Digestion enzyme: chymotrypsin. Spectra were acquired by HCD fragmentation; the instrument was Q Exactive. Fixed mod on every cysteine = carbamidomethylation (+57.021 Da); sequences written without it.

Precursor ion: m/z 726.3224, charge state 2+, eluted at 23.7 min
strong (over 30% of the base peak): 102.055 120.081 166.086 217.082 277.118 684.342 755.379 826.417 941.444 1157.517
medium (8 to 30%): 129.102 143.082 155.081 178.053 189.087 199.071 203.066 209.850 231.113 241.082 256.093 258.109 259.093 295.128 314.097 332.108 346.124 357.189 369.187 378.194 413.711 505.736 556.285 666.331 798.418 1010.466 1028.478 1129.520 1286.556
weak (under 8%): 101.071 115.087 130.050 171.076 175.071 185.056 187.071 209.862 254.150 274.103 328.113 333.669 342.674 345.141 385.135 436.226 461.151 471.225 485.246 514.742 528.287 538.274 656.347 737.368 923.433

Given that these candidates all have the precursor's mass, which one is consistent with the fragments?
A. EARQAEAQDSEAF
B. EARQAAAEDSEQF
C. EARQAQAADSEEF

C - EARQAQAADSEEF. Compare the matched b and y ions: 5 for A, 5 for B and 17 for C.

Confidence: confident, 99%
Peak labels: 101.071 imm Q, 102.055 a1+, 115.087 internal AA-CO, 120.081 imm F, 143.082 internal AA, 166.086 y1+, 175.071 internal DS-CO, 185.056 internal DS-H2O, 187.071 internal AD, 189.087 internal SE-CO, 199.071 internal SE-H2O, 203.066 internal DS, 217.082 internal SE, 241.082 internal EE-H2O, 256.093 internal ADS-H2O, 258.109 internal AAD, 259.093 internal EE, 274.103 internal ADS, 277.118 y2-H2O+, 295.128 y2+, 314.097 internal DSE-H2O, 328.113 internal SEE-H2O, 332.108 internal DSE, 333.669 b6-H2O++, 342.674 b6++, 345.141 internal AADS, 346.124 internal SEE, 357.189 b3+, 369.187 b7-H2O++, 378.194 b7++, 413.711 b8++, 461.151 internal DSEE, 471.225 b9++, 485.246 b4+, 505.736 b10-H2O++, 514.742 b10++, 528.287 a5+, 538.274 b5-H2O+, 556.285 b5+, 656.347 a6+, 666.331 b6-H2O+, 684.342 b6+, 737.368 b7-H2O+, 755.379 b7+, 798.418 a8+, 826.417 b8+, 923.433 b9-H2O+, 941.444 b9+, 1010.466 b10-H2O+, 1028.478 b10+, 1129.520 a11+, 1157.517 b11+, 1286.556 b12+